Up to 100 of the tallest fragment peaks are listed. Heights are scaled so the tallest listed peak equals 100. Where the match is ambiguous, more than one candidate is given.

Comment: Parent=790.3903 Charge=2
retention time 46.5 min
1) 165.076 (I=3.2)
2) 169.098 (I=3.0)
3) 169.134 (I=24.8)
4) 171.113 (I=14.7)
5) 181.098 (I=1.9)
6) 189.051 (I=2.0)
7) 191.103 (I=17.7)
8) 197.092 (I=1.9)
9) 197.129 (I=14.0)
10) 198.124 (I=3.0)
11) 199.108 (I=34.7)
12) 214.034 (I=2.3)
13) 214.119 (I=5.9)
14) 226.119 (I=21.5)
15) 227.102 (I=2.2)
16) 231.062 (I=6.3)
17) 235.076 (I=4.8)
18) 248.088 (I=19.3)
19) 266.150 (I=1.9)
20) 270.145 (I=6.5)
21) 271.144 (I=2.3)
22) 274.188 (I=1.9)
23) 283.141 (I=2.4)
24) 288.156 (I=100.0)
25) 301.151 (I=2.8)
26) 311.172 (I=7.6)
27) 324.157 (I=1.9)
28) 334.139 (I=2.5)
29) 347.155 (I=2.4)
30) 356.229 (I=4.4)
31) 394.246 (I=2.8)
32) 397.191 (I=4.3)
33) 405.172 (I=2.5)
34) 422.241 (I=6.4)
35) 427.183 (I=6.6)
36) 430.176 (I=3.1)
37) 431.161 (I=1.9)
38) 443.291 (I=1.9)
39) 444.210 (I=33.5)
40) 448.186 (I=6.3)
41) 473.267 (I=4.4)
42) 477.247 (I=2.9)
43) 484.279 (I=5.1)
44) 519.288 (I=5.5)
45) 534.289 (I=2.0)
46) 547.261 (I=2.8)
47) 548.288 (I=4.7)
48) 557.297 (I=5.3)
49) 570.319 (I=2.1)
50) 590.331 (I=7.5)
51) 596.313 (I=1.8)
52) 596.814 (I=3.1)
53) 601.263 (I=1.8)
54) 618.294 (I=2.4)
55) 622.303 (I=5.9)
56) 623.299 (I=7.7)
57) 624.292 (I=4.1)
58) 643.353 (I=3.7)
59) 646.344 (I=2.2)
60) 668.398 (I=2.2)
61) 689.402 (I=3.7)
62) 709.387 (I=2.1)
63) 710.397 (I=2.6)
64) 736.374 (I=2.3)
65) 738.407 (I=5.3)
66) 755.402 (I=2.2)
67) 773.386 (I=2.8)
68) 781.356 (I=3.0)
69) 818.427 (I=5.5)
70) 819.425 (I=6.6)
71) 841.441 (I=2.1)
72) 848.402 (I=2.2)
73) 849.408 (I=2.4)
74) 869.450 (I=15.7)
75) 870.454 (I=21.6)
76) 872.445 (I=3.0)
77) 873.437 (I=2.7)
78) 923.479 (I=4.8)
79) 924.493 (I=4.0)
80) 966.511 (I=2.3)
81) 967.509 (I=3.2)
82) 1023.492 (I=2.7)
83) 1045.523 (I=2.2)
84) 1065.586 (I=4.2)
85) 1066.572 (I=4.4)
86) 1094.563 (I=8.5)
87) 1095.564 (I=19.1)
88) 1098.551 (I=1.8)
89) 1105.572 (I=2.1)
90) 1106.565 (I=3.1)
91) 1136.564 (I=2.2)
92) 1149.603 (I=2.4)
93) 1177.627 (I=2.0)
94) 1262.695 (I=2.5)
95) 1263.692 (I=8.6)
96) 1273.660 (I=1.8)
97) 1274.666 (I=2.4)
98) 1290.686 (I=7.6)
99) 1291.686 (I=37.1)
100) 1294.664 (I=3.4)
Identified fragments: [(248.088, "y2"), (347.155, "y3"), (444.210, "y4"), (557.297, "y5"), (214.119, "b2"), (301.151, "b3"), (448.186, "b4"), (547.261, "b5"), (618.294, "b6"), (781.356, "b7"), (1023.492, "b8"), (1136.564, "b9"), (231.062, "y2-NH3"), (427.183, "y4-NH3"), (197.092, "b2-NH3"), (283.141, "b3-H2O"), (430.176, "b4-H2O"), (431.161, "b4-NH3"), (601.263, "b6-NH3")]
Best candidate: VNSM[Oxidation]VAYK[GG]IPVND
Conf.: 99%
Modified residues: oxidation on M4 and a diglycine remnant of ubiquitin on K8; Theoretical neutral mass: 1578.7712 Da; Precursor error: -3.3 ppm; Bond coverage: 10 of 12; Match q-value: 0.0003; Protein's organism: Homo sapiens; Observed mass: 1578.766 Da; Stretches of unproven order: V1-N2, N12-D13

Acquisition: Organism of origin: Homo sapiens. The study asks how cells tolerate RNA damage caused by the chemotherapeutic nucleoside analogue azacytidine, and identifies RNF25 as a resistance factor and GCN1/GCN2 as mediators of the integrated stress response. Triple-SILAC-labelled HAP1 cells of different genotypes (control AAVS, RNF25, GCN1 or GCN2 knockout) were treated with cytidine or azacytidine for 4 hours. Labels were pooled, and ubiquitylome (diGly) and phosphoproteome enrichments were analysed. The sample: strain: HAP1; material: cells; dose: 5 µM; time: 4 hours; extract: diGly (ubiquitin remnant) peptide enrichment. Protein cleavage by trypsin. Fragment spectra were generated by HCD and measured on Q Exactive Plus.